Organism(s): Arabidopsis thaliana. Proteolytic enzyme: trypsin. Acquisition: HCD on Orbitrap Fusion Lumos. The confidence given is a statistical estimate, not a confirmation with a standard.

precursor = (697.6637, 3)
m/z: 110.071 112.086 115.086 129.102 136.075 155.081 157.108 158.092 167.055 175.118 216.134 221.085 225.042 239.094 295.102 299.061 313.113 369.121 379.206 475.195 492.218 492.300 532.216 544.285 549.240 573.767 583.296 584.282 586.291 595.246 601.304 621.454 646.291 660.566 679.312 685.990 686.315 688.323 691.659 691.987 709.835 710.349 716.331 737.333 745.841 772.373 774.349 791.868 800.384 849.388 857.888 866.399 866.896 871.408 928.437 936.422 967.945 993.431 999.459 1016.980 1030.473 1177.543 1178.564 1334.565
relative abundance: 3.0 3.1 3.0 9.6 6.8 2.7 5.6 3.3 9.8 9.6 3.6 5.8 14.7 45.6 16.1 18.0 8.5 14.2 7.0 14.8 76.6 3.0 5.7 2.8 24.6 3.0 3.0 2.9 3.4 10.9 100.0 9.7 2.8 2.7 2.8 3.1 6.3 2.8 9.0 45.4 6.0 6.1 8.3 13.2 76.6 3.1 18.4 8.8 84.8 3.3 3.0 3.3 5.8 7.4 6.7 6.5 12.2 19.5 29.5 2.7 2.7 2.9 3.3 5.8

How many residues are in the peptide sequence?
20 residues in total.

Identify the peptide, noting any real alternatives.
RGYDGPPQGR[Methyl]GGYDGPSQGR
Chance of being right: 0.90

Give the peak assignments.
112.086 imm. R-NH3
136.075 imm. Y
155.081 internal-GP
157.108 y1-H2O+
158.092 y1-NH3+
175.118 y1+
475.195 b4-NH3+
492.218 b4+
532.216 b5-NH3+
544.285 y5+
549.240 b5+
573.767 y11-NH3++
583.296 y6-H2O+
584.282 y6-NH3+
601.304 y6+
646.291 b6+
679.312 b13-H2O++
688.323 b13++
691.659 precursor-H2O+++
691.987 precursor-NH3+++
716.331 y7+
737.333 b14-NH3++
745.841 b14++
774.349 b15++
791.868 y16-NH3++
800.384 y16++
849.388 y17-NH3++
857.888 y17++
866.399 b17++
866.896 b17++ M+1
871.408 b8+
928.437 b9+
936.422 y9+
967.945 y19++
993.431 y10+